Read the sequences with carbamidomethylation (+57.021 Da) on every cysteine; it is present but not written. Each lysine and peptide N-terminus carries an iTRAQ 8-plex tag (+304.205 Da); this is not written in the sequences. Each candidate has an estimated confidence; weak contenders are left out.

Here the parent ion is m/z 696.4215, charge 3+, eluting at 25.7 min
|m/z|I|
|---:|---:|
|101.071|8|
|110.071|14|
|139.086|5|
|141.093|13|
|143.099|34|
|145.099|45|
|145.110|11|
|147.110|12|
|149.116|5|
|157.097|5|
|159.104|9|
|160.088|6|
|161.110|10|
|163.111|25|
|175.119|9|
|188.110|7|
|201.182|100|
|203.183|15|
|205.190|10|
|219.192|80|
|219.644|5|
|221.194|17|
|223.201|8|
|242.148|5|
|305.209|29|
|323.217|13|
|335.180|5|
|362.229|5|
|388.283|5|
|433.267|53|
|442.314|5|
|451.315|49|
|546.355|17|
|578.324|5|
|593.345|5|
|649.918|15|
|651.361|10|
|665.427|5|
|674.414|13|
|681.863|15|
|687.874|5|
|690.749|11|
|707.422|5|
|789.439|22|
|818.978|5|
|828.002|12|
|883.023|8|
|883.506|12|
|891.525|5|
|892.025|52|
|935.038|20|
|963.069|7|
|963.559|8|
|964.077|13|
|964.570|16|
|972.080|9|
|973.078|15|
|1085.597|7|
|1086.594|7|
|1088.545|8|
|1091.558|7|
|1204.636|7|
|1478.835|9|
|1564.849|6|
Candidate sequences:
- QLQDSSQLKK, 0.99
Modified residues: only the fixed ones
Monoisotopic mass: 2086.2514 Da
Precursor mass error: -4.2 ppm
Intensity explained: 23%
Backbone bonds with an ion: 7 of 9
Order not shown by the fragments: S5-Q7
Explained peaks: y1 +K at 451.315, y2++ +K at 442.314, y6++ at 649.918, y7++ +D at 707.422, y9++ +LQ at 828.002, b1 +Q at 433.267, b2 +L at 546.355, b3 +Q at 674.414, b4 +D at 789.439, b7 +SSQ at 1091.558, b8 +L at 1204.636, b9++ +K at 818.978, precursor-NH3+++ at 690.749, immonium Q at 101.071

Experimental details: Organism(s): Penaeus vannamei. Shrimp (Penaeus vannamei) were injected with dsRNA against interferon regulatory factor (PvIRF) or control EGFP dsRNA, then infected with white spot syndrome virus 12 h later. Hepatopancreas was collected 12 h after infection, pooled into three subgroups per group, and profiled by iTRAQ quantitative proteomics. Conditions of this sample: material: hepatopancreas; treatment: white spot syndrome virus infection; time: 12 h post infection. Protein digestion was performed with trypsin. These spectra were measured on Q Exactive HF.